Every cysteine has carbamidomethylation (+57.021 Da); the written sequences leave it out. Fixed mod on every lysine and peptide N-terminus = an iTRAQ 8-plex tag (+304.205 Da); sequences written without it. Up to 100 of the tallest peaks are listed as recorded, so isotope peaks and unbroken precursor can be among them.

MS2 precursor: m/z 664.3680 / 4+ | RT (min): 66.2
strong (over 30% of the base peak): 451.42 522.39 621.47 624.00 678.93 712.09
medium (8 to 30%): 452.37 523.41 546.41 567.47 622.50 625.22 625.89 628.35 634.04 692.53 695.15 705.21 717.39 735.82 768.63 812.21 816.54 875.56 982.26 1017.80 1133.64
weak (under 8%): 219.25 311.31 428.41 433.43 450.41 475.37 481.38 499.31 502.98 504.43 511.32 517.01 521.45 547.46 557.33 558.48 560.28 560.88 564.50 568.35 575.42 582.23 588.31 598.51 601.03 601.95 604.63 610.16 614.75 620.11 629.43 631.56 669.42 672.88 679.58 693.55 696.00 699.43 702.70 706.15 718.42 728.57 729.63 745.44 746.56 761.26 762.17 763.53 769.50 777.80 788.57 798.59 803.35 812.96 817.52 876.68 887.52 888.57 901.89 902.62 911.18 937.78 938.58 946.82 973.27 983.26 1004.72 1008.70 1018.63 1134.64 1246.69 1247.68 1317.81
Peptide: GAILSEEELAAM[Oxidation]SPTAAAVAK
Confidence in the match: 0.99
Modified residues: oxidation on M12 | Formula: C101[13C]14H196N28[15N]2O38S | Error: -1.1 ppm | Intensity explained: 58% | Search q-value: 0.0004
Ions assigned: y1 +K 451.42, y2 +A 522.39, y3 +V 621.47, y4 +A 692.53, y5 +A 763.53, y10^2+ 634.04, y11^2+ +A 669.42, y12^2+ +A 705.21, b3 +GAI 546.41, b6 +LSE 875.56, b7 +E 1004.72, b8 +E 1133.64, b8^2+ 567.47, b9 +L 1246.69, b9^2+ 624.00, b10 +A 1317.81, b11^2+ +A 695.15, b12^2+ +M[Oxidation] 768.63, b13^2+ +S 812.21, b17^2+ 982.26, b18^2+ +A 1017.80, y2-18 504.43, y6-18 816.54, y1 isotope 452.37, y2 isotope 523.41, b3 isotope 547.46, y3 isotope 622.50, y4 isotope 693.55, b6 isotope 876.68, b8 isotope 1134.64, b9 isotope 1247.68

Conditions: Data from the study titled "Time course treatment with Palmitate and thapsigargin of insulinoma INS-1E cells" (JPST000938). Source organism: Rattus rattus. Sample conditions: material: INS-1E insulinoma cells; strain: INS-1E. Proteins were digested with trypsin. Setup: LTQ Orbitrap Velos, CID. Low-resolution MS/MS; allow 0.5 m/z on fragment masses.